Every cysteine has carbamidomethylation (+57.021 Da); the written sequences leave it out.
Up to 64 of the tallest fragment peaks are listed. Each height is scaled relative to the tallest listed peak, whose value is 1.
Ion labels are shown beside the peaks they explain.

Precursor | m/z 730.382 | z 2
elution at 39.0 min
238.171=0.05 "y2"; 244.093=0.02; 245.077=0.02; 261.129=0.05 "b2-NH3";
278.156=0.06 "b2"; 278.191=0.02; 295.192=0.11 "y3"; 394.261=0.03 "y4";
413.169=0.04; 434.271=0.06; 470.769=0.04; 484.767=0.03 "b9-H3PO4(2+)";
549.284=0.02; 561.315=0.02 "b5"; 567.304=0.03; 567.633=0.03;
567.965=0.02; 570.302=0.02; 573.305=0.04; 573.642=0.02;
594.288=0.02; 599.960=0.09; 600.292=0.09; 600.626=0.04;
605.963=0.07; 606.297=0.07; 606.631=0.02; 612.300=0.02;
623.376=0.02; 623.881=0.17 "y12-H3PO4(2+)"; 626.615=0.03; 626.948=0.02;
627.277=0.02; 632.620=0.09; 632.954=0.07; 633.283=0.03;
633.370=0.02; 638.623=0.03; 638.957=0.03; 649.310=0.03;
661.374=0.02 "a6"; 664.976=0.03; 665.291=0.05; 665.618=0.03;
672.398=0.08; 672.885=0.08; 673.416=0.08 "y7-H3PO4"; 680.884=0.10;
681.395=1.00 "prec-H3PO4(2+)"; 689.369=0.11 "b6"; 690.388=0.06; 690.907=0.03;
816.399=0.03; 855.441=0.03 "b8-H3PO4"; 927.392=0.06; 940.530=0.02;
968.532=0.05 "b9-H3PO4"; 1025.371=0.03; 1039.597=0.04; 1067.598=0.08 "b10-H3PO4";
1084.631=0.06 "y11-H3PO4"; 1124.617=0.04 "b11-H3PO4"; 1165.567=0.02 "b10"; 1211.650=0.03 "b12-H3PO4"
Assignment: DR(+6)PVSQPS(ph)LVGSK(+4)
Match probability: 0.99
Other contenders: n/a
Modifications: a heavy SILAC label on R2, phosphorylation on S8 and a SILAC label on K13; Theoretical neutral mass: 1458.7477 Da; Cleavages seen: 6 of 12; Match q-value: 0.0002; Protein: Serine/threonine-protein kinase WNK1 (WNK1, Q9H4A3); Species: Homo sapiens; Residues the ladder does not order: D1-R2, P3-S5, P7-L9, S12-K13

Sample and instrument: Organism(s): Homo sapiens. Sample conditions: strain: Jurkat (CD22BBz CAR clone) co-incubated with NALM6; material: cells; time: 15 min co-incubation; extract: phosphopeptides (TiO2 and Fe-NTA enrichment); fraction: high pH fraction 6. Peptides were produced with trypsin as the protease. Note that the data were acquired on Q Exactive HF-X with HCD fragmentation.